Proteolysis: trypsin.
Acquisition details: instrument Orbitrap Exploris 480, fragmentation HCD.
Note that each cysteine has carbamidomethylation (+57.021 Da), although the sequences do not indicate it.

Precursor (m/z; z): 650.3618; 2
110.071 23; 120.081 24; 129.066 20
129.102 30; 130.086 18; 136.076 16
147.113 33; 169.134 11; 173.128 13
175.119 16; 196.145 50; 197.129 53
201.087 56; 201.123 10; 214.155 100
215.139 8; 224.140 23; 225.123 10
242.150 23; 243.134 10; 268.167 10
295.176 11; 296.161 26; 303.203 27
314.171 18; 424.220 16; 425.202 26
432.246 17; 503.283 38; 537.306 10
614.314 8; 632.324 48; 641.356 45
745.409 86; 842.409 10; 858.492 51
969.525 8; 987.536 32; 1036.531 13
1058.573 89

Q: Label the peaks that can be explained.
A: y1 at 147.113 | y3 at 303.203 | y4 at 432.246 | y5 at 503.283 | y6 at 632.324 | y7 at 745.409 | y8 at 858.492 | y9 at 987.536 | y10 at 1058.573 | b2 at 242.150 | y1-H2O at 129.102 | y1-NH3 at 130.086 | y6-H2O at 614.314 | y9-H2O at 969.525 | b2-H2O at 224.140 | b2-NH3 at 225.123 | b3-H2O at 295.176 | b3-NH3 at 296.161 | b4-H2O at 424.220 | b4-NH3 at 425.202 | b5-H2O at 537.306 | b10-H2O at 1036.531 | a2 at 214.155 | precursor-H2O++ at 641.356 | internal AE at 201.087 | internal EI-CO at 215.139 | internal EI at 243.134 | internal IAE at 314.171

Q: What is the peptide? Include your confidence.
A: QIAEIIEAEGVK
Match confidence: near certain, 99%

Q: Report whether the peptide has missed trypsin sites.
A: No site was missed.